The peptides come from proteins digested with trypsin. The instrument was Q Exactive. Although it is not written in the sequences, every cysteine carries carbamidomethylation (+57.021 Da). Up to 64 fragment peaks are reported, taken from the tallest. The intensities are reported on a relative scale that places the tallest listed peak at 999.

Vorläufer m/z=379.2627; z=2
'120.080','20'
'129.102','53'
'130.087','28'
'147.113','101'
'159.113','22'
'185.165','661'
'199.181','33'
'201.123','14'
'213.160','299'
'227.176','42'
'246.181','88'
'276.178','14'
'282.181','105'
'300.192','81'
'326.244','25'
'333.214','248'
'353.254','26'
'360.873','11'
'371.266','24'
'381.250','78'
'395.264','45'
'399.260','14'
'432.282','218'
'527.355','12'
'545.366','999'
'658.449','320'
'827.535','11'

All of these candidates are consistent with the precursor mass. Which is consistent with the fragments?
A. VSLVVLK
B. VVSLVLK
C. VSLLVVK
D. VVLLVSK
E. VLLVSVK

E

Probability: 99%
Interpreted peaks: 129.102 = y1-H2O; 130.087 = y1-NH3; 147.113 = y1; 185.165 = a2; 199.181 = int LL-CO; 213.160 = b2; 227.176 = int LL; 246.181 = y2; 282.181 = int LVS-H2O; 300.192 = int LVS; 326.244 = b3; 333.214 = y3; 399.260 = int LVSV; 432.282 = y4; 527.355 = y5-H2O; 545.366 = y5; 658.449 = y6